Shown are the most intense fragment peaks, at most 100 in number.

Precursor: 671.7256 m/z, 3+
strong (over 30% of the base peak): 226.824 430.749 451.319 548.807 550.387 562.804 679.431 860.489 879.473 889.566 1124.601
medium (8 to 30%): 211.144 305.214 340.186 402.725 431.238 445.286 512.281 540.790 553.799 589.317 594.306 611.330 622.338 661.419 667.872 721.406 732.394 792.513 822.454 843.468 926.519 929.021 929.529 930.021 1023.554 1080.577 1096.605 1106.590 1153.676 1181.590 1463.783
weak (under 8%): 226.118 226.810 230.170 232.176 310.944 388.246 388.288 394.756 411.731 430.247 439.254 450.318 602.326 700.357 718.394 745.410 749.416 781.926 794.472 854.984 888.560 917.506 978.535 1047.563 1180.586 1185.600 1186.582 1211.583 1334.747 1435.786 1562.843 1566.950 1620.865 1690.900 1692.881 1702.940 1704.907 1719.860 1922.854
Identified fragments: 451.319 -> y1, 550.387 -> y2, 679.431 -> y3, 792.513 -> y4, 889.566 -> y5, 445.286 -> y5^2+, 1153.676 -> y7, 860.489 -> b6, 430.749 -> b6^2+, 1023.554 -> b7, 512.281 -> b7^2+, 1124.601 -> b8, 562.804 -> b8^2+, 611.330 -> b9^2+, 1334.747 -> b10, 667.872 -> b10^2+, 1463.783 -> b11, 732.394 -> b11^2+, 1562.843 -> b12, 781.926 -> b12^2+, 661.419 -> y3-H2O, 388.246 -> y4-NH3^2+, 1435.786 -> y11-H2O, 718.394 -> y11-H2O^2+, 843.468 -> b6-NH3, 1106.590 -> b8-H2O, 553.799 -> b8-H2O^2+, 602.326 -> b9-H2O^2+, 1096.605 -> a8, 211.144 -> internal PL, 340.186 -> internal PLE, 439.254 -> internal PLEV, 305.214 -> cleaved tag
Match: (+304.21)-RVAGGDYTPLEVK(+304.21) - confident
Chemical formula: C78[13C]14H151N19[15N]4O26 | Precursor error: -0.1 ppm | Matched intensity: 58% | Backbone bonds with an ion: 7 of 12 | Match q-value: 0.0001 | Protein's organism: Bdellovibrio bacteriovorus | Measured neutral mass: 2012.155 Da | Residues the ladder does not order: R1-D6

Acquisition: The sample under study is from Bdellovibrio bacteriovorus HD100. Recorded for this sample: strain: HD100 and K-12 MG1655; material: cell pellet; genotype: wild type; medium: Ca/HEPES buffer. The proteins were cleaved with trypsin. Acquired on Orbitrap Fusion Lumos.